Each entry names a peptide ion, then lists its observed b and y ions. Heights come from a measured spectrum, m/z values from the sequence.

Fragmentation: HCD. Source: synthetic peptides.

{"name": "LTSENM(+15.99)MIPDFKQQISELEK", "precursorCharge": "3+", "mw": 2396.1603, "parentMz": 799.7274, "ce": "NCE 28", "masses": [147.113,215.139,389.239,431.214,551.809,605.314,625.343,682.856,692.292,718.398,731.383,787.925,823.332,846.457,853.445,926.963,936.417,974.515,983.984,1048.506,1092.022,1102.610,1142.545,1148.496,1249.679,1461.758], "heights": [5,18,4,2,4,10,26,4,1,6,100,18,5,7,14,10,6,12,16,5,26,2,7,3,3,15], "ann": ["y1","b2","y3","b4","y9++","y5","y10++","y11++","b6","y6","y12++","y13++","b7","y7","y14++","y15++","b8","y8","y16++","y17++","y18++","y9","y19++","b10","y10","y12"]}

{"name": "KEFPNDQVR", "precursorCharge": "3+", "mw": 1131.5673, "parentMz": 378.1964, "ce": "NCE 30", "masses": [175.119,258.145,274.187,402.246,405.213,517.273], "heights": [100,17,22,24,30,19], "ann": ["y1","b2","y2","y3","b3","y4"]}

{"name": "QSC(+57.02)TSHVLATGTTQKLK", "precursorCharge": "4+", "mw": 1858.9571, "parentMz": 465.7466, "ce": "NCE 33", "masses": [147.113,216.098,260.197,309.203,351.137,359.727,388.237,388.292,432.926,438.761,461.937,474.280,495.619,516.350,530.822,580.356,617.398,692.401,701.267,718.446,742.925,775.467,876.515,947.552,1060.636], "heights": [72,16,38,25,10,20,21,53,13,35,10,31,14,55,23,5,100,4,4,31,4,77,44,30,13], "ann": ["y1","b2","y2","y5++","b6++","y6++","y7++","y3","y12+++","y8++","y13+++","y9++","y14+++","y4","y10++","y11++","y5","y13++","b6","y6","y14++","y7","y8","y9","y10"]}

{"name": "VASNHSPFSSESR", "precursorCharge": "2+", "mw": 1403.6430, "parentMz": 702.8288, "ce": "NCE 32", "masses": [171.113,175.119,258.145,262.151,372.188,391.194,405.193,448.709,464.220,478.226,509.247,517.239,565.258,574.260,596.279,617.776,653.295,693.331,712.326,809.379,840.400,896.411,1014.464,1033.470,1143.506,1147.513,1230.539,1234.545,1305.582], "heights": [8,5,3,24,2,1,1,1,5,3,17,14,9,7,23,17,17,1,5,100,1,65,1,16,3,4,1,6,1], "ann": ["b2","y1","b3","y2","b4","y3","y7++","y8++","b9++","y4","b5","y9++","y5","y10++","b6","y11++","y12++","b7","y6","y7","b8","y8","b10","y9","b11","y10","b12","y11","y12"]}

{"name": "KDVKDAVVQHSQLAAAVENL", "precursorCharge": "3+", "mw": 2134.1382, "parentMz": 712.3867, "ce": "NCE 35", "masses": [132.102,244.129,246.145,329.182,343.198,375.187,471.293,560.809,586.320,604.325,657.357,668.354,724.896,756.425,760.415,795.934,831.452,855.493,880.986,983.552,1120.611,1207.643], "heights": [23,18,43,7,16,8,8,11,7,13,7,53,52,19,82,100,94,17,12,10,9,6], "ann": ["y1","b2","y2","b6++","b3","y3","b4","b10++","b5","b11++","b6","b12++","b13++","b7","b14++","b15++","b16++","b8","b17++","b9","b10","b11"]}